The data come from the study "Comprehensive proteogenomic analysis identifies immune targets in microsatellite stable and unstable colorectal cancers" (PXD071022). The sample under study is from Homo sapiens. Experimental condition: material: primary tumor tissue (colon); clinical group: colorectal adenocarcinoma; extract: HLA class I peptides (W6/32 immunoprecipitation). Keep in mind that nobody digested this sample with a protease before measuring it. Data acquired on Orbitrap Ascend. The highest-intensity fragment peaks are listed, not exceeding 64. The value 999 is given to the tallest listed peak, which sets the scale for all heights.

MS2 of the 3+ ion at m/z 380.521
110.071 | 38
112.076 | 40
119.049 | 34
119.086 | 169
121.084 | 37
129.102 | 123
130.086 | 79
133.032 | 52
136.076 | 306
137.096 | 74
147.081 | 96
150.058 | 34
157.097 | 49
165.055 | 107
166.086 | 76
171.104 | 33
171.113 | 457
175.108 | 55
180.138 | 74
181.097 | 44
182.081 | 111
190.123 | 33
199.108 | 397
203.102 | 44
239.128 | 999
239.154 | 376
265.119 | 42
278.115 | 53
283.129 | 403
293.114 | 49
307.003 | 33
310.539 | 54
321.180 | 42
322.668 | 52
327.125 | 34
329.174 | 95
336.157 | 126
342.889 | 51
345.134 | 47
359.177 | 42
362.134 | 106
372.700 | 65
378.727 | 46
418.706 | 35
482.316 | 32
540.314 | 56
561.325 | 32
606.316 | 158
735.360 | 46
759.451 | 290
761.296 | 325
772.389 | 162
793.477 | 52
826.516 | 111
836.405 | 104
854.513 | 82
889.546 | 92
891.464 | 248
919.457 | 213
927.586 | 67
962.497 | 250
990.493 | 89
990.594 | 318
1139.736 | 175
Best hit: TTTTEHRFF
Posterior probability: 90%
Other possibilities: none found
PTMs: none
Theoretical neutral mass: 1138.5407 Da
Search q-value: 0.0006
From protein: Serine/threonine-protein kinase WNK1 (WNK1, Q9H4A3)
Position in protein: 72-80
Protein's organism: Homo sapiens
Order not shown by the fragments: R7-F8
Assigned peaks: 606.316: y4, 336.157: b6(2+), 836.405: y6, 166.086: y1, 175.108: a2, 735.360: y5, 203.102: b2, 359.177: y5-H2O(2+), 110.071: immonium H, 418.706: y6(2+)